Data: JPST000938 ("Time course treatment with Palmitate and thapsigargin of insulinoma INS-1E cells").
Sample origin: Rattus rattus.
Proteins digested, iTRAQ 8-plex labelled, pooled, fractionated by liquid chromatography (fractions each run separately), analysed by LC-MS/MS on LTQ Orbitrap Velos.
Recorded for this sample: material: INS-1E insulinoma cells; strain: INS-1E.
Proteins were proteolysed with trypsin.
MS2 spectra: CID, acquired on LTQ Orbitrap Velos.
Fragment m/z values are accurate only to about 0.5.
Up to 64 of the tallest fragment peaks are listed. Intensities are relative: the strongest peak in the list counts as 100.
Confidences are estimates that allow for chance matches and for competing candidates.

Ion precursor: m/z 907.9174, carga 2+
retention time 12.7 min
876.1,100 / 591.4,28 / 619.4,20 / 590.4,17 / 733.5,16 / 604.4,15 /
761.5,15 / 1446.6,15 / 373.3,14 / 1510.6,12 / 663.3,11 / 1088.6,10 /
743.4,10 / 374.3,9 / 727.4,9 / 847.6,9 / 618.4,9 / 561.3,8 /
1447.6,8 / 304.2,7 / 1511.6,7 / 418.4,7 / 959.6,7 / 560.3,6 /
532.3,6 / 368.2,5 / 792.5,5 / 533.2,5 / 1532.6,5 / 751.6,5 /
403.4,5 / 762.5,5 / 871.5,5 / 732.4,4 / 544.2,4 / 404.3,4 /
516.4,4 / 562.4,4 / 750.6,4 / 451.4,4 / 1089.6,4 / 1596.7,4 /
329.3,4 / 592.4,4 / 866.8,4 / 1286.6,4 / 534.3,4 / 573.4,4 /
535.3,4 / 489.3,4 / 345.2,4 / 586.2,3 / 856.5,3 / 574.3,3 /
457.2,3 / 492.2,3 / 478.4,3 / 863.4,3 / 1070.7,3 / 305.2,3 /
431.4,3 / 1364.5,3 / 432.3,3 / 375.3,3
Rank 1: [iTRAQ8plex]-C[Carbamidomethyl]M[Oxidation]DEGYC[Carbamidomethyl]QK[iTRAQ8plex] 0.90
Modified residues: an iTRAQ 8-plex tag on the N-terminus, carbamidomethylation on C1, oxidation on M2, carbamidomethylation on C7 and an iTRAQ 8-plex tag on K9
Monoisotopic mass: 1813.8259 Da
Explained intensity: 8%
Cleavages seen: 3 of 8
Observed mass: 1813.820 Da
Residues whose order the peaks leave open: C1-D3, G5-Q8
Ion assignments: 451.4 y1, 727.4 b3, 856.5 b4, 959.6 y5, 1070.7 y6-H2O, 1088.6 y6, 1089.6 y6 M+1, 1364.5 b8